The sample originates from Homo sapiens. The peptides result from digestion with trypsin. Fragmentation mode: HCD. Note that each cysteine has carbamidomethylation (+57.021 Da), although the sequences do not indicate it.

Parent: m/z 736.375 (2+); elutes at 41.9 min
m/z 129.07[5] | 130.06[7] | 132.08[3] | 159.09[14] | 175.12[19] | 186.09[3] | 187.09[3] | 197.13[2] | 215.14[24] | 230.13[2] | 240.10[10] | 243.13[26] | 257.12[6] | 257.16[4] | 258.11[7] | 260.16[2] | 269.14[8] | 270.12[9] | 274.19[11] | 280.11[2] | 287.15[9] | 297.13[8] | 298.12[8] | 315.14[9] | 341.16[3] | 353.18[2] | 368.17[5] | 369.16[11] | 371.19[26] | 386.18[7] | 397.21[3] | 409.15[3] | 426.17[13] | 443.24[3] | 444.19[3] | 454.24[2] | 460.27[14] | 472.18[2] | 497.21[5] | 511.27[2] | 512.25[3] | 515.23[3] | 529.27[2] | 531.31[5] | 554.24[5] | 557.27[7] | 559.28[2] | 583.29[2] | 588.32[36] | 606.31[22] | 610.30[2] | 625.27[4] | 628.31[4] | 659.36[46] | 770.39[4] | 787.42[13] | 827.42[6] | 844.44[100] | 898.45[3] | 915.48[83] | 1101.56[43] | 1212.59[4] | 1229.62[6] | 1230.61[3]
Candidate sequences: {"LEQWAGQAGAWVR": "very strong"}
Mods: none; Molecular formula: C67H98N20O18; Bond coverage: 11 of 12; Protein: Epidermal growth factor-like protein 8 (EGFL8, Q99944); Location: 225-237; Organism: Homo sapiens; Order not shown by the fragments: L1-E2
Ion assignments:
m/z 129.07[5] [int. AG] | 130.06[7] [none] | 132.08[3] [none] | 159.09[14] [immonium W] | 175.12[19] [y1] | 186.09[3] [int. GQ] | 187.09[3] [none] | 197.13[2] [none] | 215.14[24] [a2] | 230.13[2] [none] | 240.10[10] [int. EQ-H2O] | 243.13[26] [b2] | 257.12[6] [int. AGQ] | 257.16[4] [y2-NH3] | 258.11[7] [int. EQ] | 260.16[2] [none] | 269.14[8] [none] | 270.12[9] [none] | 274.19[11] [y2] | 280.11[2] [none] | 287.15[9] [int. QW-CO] | 297.13[8] [none] | 298.12[8] [none] | 315.14[9] [int. QW] | 341.16[3] [none] | 353.18[2] [b3-H2O] | 368.17[5] [none] | 369.16[11] [none] | 371.19[26] [b3] | 386.18[7] [int. QWA] | 397.21[3] [none] | 409.15[3] [none] | 426.17[13] [int. EQW-H2O] | 443.24[3] [y3-NH3] | 444.19[3] [int. EQW] | 454.24[2] [none] | 460.27[14] [y3] | 472.18[2] [none] | 497.21[5] [none] | 511.27[2] [none] | 512.25[3] [none] | 515.23[3] [int. EQWA] | 529.27[2] [a4] | 531.31[5] [y4] | 554.24[5] [none] | 557.27[7] [b4] | 559.28[2] [none] | 583.29[2] [none] | 588.32[36] [y5] | 606.31[22] [none] | 610.30[2] [b5-H2O] | 625.27[4] [none] | 628.31[4] [b5] | 659.36[46] [y6] | 770.39[4] [y7-NH3] | 787.42[13] [y7] | 827.42[6] [y8-NH3] | 844.44[100] [y8] | 898.45[3] [y9-NH3] | 915.48[83] [y9] | 1101.56[43] [y10] | 1212.59[4] [y11-NH3] | 1229.62[6] [y11] | 1230.61[3] [none]